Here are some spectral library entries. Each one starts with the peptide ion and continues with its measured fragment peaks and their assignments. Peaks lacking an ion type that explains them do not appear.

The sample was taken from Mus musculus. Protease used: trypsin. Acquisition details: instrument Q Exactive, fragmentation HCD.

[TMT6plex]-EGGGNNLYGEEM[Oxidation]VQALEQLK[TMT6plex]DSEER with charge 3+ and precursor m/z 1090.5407
102.056 3 immonium E
112.087 7 immonium R-NH3
136.076 29 immonium Y
157.108 3 y1-H2O
158.092 9 y1-NH3
159.076 4 int GE-CO
175.119 52 y1
187.072 18 int GE
200.103 3 int QA
221.092 7 int YG
228.135 3 int NL
230.170 100 intact tag
241.082 8 int EE-H2O
259.092 6 int EE
287.135 3 y2-NH3
304.162 61 y2
316.114 6 int GEE
331.218 20 a1
350.135 7 int YGE
359.213 27 b1
416.234 9 b2
473.257 12 b3
479.178 3 int YGEE
520.237 87 y4
530.278 7 b4
608.824 7 y8-NH3++
616.322 3 a5
617.334 9 y8++
635.263 14 y5
644.319 17 b5
681.859 3 y9++
682.358 4 y9++ isotope
730.369 11 a6
741.336 3 b6-NH3
758.363 62 b6
773.917 7 y11++
829.436 7 y12-NH3++
837.949 3 y12++
838.445 6 y12++ isotope
843.456 15 a7
871.447 55 b7
992.517 4 y6
1006.514 8 a8
1034.511 34 b8
1069.211 11 parent-CH4SO+++
1216.637 7 y8-NH3
1220.573 16 b10
1344.686 12 y9-H2O
1349.623 5 b11
1362.703 7 y9
1363.705 8 y9 isotope
1475.782 8 y10
1546.833 6 y11
1547.828 7 y11 isotope
Conf.: 99%

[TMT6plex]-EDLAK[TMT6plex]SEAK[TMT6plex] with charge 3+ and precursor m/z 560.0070
102.056 6 immonium E
230.171 100 intact tag
331.220 3 a1
359.213 11 b1
376.276 31 y1
447.314 11 y2
474.241 28 b2
510.829 3 y5++
546.349 8 y6++
551.832 3 b6++
576.360 6 y3
587.329 2 b3
602.892 14 y7++
616.353 3 b7++
643.366 2 b8-NH3++
658.366 7 b4
660.396 3 y8++
663.390 8 y4
Conf.: 98%

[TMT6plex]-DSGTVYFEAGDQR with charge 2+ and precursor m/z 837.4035
102.056 1 immonium E
112.087 5 immonium R-NH3
120.081 6 immonium F
136.076 7 immonium Y
157.108 6 y1-H2O
158.092 7 y1-NH3
175.119 25 y1
230.171 19 intact tag
244.093 4 int DQ
277.118 1 int FE
285.167 8 y2-H2O
286.151 19 y2-NH3
303.178 100 y2
345.198 18 b1
348.155 1 int FEA
404.234 7 a2
432.229 6 b2
458.201 1 y4-NH3
489.252 5 b3
546.266 12 y5
562.304 6 a4
572.288 8 b4-H2O
590.299 22 b4
661.373 8 a5
671.360 6 b5-H2O
675.309 3 y6
689.369 22 b5
822.375 2 y7
824.433 4 a6
828.396 1 parent-H2O++
852.431 16 b6
985.440 4 y8
999.501 6 b7
1084.504 1 y9
1128.535 4 b8
1329.608 5 y12
1371.626 4 b11
1372.632 6 b11 isotope
Conf.: 99%

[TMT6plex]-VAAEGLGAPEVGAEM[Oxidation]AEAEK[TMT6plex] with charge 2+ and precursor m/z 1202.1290
102.055 2 immonium E
199.107 2 int PE-CO
227.103 10 int PE
230.170 100 intact tag
277.085 2 int EM[Oxidation]
301.244 31 a1
326.172 6 int PEV
329.239 45 b1
372.281 7 a2
376.276 41 y1
400.276 51 b2
443.318 6 a3
471.313 37 b3
487.312 2 y2-H2O
505.318 13 y2
572.361 10 a4
576.356 23 y3
600.355 41 b4
657.377 46 b5
705.396 3 y4
742.465 13 a6
770.463 22 b6
776.434 8 y5
827.483 49 b7
859.470 11 y6-CH4SO
870.524 10 a8
898.520 32 b8
988.516 5 y7-CH4SO
1116.571 7 y9-CH4SO
1170.133 3 parent-CH4SO++
1170.624 8 parent-CH4SO++ isotope
1215.637 7 y10-CH4SO
1223.682 2 b11
1441.731 11 y12-CH4SO
1442.746 13 y12-CH4SO isotope
Conf.: 99%